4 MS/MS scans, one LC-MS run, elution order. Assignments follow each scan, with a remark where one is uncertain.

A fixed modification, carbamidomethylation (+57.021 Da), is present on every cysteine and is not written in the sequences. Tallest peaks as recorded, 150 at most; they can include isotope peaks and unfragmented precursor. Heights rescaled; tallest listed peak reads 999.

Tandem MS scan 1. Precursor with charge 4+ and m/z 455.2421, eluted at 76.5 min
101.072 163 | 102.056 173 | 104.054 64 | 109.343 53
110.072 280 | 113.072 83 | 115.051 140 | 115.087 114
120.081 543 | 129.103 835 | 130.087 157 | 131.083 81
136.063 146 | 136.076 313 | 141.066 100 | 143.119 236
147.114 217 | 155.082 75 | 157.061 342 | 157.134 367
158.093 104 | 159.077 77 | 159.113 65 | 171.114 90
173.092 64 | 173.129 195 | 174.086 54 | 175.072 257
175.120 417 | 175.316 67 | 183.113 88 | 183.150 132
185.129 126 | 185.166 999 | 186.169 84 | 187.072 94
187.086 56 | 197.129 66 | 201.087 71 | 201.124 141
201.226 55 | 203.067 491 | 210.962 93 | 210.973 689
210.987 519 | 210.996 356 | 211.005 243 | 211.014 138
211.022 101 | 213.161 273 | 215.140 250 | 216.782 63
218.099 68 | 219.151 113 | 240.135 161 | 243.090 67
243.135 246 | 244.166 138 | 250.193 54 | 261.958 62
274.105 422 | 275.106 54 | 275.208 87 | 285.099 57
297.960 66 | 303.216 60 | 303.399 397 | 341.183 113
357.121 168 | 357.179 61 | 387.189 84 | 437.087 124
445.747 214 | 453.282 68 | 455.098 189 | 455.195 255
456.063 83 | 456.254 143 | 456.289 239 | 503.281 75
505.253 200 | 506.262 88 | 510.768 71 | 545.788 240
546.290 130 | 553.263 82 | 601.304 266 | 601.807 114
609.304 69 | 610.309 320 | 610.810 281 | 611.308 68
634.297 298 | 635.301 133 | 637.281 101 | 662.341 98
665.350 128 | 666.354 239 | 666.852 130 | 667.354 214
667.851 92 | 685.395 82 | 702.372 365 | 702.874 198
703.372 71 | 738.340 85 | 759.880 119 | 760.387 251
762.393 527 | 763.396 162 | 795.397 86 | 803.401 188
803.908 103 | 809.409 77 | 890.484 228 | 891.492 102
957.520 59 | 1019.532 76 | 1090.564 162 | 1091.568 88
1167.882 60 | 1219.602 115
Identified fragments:
y1 +R	175.120
y3 +QW[Oxidation]	505.253
y4 +E	634.297
y5 +K	762.393
y6 +K	890.484
y6 2+	445.747
y7 +E	1019.532
y8 +A	1090.564
y8 2+	545.788
y9 +E	1219.602
y9 2+	610.309
y11 2+ +AI	702.372
y12 2+ +D	759.880
y13 2+ +S	803.401
b2 +VL	213.161
y1-NH3	158.093
y9-H2O 2+	601.304
a2	185.166
internal SDA	274.105
internal LSDA	387.189
imm Q	101.072
imm E	102.056
a2 M+1	186.169
internal SDA M+1	275.106
y8 2+ M+1	546.290
y9-H2O 2+ M+1	601.807
y9 2+ M+1	610.810
y9 2+ M+2	611.308
y4 M+1	635.301
y11 2+ M+1	702.874
y11 2+ M+2	703.372
y5 M+1	763.396
y13 2+ M+1	803.908
y6 M+1	891.492
y8 M+1	1091.568
Proposed sequence: VLSDAIEAEKKEQW[Oxidation]R
How sure: 0.75
Could also be: nothing close

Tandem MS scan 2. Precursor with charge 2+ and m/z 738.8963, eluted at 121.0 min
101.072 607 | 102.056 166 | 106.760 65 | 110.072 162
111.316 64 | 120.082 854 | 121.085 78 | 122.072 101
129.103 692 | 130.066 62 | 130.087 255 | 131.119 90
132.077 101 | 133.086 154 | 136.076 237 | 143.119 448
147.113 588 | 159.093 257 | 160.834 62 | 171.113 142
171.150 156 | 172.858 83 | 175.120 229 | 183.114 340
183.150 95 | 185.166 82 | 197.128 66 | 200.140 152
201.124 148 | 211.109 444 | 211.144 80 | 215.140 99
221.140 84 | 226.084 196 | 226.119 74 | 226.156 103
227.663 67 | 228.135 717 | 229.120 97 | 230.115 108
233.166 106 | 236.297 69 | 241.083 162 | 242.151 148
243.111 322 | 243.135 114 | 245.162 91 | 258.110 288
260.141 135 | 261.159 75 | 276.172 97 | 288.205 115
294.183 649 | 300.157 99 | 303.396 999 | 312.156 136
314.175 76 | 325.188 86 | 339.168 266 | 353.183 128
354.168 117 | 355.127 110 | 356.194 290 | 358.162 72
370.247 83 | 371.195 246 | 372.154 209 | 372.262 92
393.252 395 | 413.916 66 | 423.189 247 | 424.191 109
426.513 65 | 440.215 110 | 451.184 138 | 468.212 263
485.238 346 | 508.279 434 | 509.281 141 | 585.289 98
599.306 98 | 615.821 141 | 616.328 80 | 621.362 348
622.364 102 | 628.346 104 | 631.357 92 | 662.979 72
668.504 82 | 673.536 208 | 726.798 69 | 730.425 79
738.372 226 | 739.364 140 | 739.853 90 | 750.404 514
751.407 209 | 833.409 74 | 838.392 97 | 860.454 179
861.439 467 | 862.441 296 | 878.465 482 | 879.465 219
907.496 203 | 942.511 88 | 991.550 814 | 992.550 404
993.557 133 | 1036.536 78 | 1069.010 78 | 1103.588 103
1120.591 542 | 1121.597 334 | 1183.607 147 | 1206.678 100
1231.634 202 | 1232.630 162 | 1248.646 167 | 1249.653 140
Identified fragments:
y1 +K	147.113
y2 +F	294.183
y3 +V	393.252
y4 +D	508.279
y5 +L	621.362
y6 +E	750.404
y7 +Q	878.465
y8 +L	991.550
y9 +E	1120.591
y10 +Q	1248.646
b2 +LN	228.135
b3 +Q	356.194
b4 +E	485.238
y1-H2O	129.103
y1-NH3	130.087
y2-H2O	276.172
y7-H2O	860.454
y7-NH3	861.439
y10-NH3	1231.634
y10-H2O 2+	615.821
b2-NH3	211.109
b3-NH3	339.168
b4-NH3	468.212
b7-NH3	838.392
a2	200.140
internal LD-CO	201.124
internal EL-CO	215.140
internal LD	229.120
internal QE-CO	230.115
internal LQ	242.151
internal NQ	243.111
internal EL	243.135
internal QE	258.110
internal QEL-H2O	353.183
internal ELD	358.162
internal QEL	371.195
internal NQE	372.154
imm Q	101.072
imm E	102.056
imm F	120.082
imm F M+1	121.085
y4 M+1	509.281
y10-H2O 2+ M+1	616.328
y5 M+1	622.364
y6 M+1	751.407
y7-NH3 M+1	862.441
y7 M+1	879.465
y8 M+1	992.550
y8 M+2	993.557
y9 M+1	1121.597
y10-NH3 M+1	1232.630
y10 M+1	1249.653
Proposed sequence: LNQELQELDVFK isolated at M+1
How sure: 0.99
Could also be: nothing close
Share of listed intensity explained: 63%; Source protein: Probable maleylacetoacetate isomerase 1 (GstZ1, Q9VHD3); Residues the ladder does not order: L1-N2

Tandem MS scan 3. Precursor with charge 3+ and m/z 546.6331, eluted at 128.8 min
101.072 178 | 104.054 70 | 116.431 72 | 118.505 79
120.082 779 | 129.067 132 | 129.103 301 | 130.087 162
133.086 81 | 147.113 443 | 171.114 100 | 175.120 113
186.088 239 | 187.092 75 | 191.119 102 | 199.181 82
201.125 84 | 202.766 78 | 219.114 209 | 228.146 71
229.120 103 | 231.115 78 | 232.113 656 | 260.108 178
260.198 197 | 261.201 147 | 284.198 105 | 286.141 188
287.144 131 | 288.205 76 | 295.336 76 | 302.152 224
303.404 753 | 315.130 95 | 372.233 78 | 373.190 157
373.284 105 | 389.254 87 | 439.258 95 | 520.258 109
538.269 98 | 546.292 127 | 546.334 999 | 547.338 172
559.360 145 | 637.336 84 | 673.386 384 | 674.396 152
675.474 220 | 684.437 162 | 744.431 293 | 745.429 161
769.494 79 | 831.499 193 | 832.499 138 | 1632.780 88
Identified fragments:
y1 +K	147.113
y2 +L	260.198
y6	673.386
y7 +A	744.431
b2 +FA	219.114
b5 +FTA	538.269
b6 +V	637.336
y1-H2O	129.103
y1-NH3	130.087
b5-H2O	520.258
a2	191.119
internal AEN	315.130
imm Q	101.072
imm F	120.082
y7 M+1	745.429
Proposed sequence: FAFTAVAGQAAENVLK isolated at M+1
How sure: 0.90
Could also be: nothing close
Share of listed intensity explained: 34%; Source protein: Alanine--tRNA ligase, mitochondrial (AlaRS-m, Q9VRJ1); Residues the ladder does not order: F1-A2, F3-A5, A7-Q9, A11-V14

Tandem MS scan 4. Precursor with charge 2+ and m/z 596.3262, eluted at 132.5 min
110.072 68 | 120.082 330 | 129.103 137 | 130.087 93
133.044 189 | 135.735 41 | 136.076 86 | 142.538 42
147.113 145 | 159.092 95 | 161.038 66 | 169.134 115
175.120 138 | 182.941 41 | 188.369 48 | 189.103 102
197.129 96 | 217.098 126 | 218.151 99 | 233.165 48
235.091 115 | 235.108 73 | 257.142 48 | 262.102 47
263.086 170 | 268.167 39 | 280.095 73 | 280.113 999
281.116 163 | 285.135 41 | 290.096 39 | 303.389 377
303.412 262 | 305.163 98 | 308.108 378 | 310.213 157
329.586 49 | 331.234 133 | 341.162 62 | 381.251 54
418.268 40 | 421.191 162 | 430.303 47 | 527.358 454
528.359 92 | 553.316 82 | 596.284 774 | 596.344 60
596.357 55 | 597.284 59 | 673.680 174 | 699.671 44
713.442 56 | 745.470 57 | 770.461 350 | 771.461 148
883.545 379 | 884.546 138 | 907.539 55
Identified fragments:
y1 +K	147.113
y2 +A	218.151
y3 +L	331.234
y4 +V	430.303
y5 +P	527.358
y6 +W	713.442
y7 +G	770.461
y8 +L	883.545
b2 +CF	308.108
b3 +L	421.191
y1-H2O	129.103
y1-NH3	130.087
b2-H2O	290.096
a1	133.044
a2	280.113
internal PV-CO	169.134
internal PV	197.129
internal PVL	310.213
internal GWP	341.162
internal PVLA	381.251
imm F	120.082
imm W	159.092
a2 M+1	281.116
y5 M+1	528.359
y7 M+1	771.461
y8 M+1	884.546
Proposed sequence: CFLGWPVLAK isolated at M+1
How sure: 0.99
Could also be: nothing close
Share of listed intensity explained: 59%; Residues the ladder does not order: C1-F2

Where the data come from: Origin (species): Drosophila melanogaster. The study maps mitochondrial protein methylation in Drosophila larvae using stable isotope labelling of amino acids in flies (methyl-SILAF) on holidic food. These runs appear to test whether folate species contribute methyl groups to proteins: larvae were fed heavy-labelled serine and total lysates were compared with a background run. Digestion: trypsin. Note that fragmentation was by HCD.